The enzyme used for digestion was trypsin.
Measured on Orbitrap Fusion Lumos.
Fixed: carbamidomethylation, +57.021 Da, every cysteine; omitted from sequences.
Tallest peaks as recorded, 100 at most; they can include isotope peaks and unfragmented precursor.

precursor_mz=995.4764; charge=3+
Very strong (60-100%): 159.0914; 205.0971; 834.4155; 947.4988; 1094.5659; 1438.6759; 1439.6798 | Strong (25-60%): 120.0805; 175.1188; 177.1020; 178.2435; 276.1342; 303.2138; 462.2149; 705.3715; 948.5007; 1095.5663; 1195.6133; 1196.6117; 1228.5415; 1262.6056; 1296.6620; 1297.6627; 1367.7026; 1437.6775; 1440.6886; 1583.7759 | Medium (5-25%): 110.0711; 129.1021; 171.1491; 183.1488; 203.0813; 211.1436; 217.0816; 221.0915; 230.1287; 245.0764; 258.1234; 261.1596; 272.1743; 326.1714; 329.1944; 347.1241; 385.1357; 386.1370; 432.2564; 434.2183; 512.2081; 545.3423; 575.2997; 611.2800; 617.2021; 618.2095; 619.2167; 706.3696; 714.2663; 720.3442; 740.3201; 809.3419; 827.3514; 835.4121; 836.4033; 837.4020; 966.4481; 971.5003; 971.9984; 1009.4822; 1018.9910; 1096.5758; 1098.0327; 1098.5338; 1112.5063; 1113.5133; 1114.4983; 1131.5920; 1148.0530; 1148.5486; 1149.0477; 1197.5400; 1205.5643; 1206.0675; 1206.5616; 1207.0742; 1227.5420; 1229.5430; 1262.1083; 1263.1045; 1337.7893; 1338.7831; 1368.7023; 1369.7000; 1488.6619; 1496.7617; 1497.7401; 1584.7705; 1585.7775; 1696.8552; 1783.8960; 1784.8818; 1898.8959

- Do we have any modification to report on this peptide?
  None to report.

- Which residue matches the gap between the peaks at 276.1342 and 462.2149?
  That is a gap of 186.0807, so it matches tryptophan (W) (residue mass 186.0793).

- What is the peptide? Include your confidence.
  GFAWLDTGTHDSLSEATTFIECIEKR
Chance of being right: 99%

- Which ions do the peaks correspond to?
  y1 175.1188 | y2 303.2138 | y3 432.2564 | y4 545.3423 | y5 705.3715 | y6 834.4155 | y7 947.4988 | y8 1094.5659 | y9 1195.6133 | y10 1296.6620 | y11 1367.7026 | y13 1583.7759 | y14 1696.8552 | y15 1783.8960 | y20++ 1148.0530 | y21++ 1205.5643 | y22++ 1262.1083 | b2 205.0971 | b3 276.1342 | b4 462.2149 | b5 575.2997 | b14 1488.6619 | y17-H2O++ 1009.4822 | b3-H2O 258.1234 | a2 177.1020 | a4 434.2183 | internal DT 217.0816 | internal FI 261.1596 | imm. H 110.0711 | imm. F 120.0805 | imm. W 159.0914 | y5 isotope 706.3696 | y6 isotope 835.4121 | y7 isotope 948.5007 | y8 isotope 1095.5663 | y8 2nd isotope 1096.5758 | y20++ isotope 1148.5486 | y20++ 2nd isotope 1149.0477 | y9 isotope 1196.6117 | y21++ isotope 1206.0675 | y21++ 2nd isotope 1206.5616 | y22++ isotope 1262.6056 | y22++ 2nd isotope 1263.1045 | y10 isotope 1297.6627 | y11 isotope 1368.7023 | y11 2nd isotope 1369.7000 | y13 isotope 1584.7705 | y13 2nd isotope 1585.7775

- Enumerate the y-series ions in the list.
  y1, y2, y3, y4, y5, y6, y7, y8, y9, y10, y11, y13, y14, y15, y20, y21 and y22.

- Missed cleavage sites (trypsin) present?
  1 in total, after K25.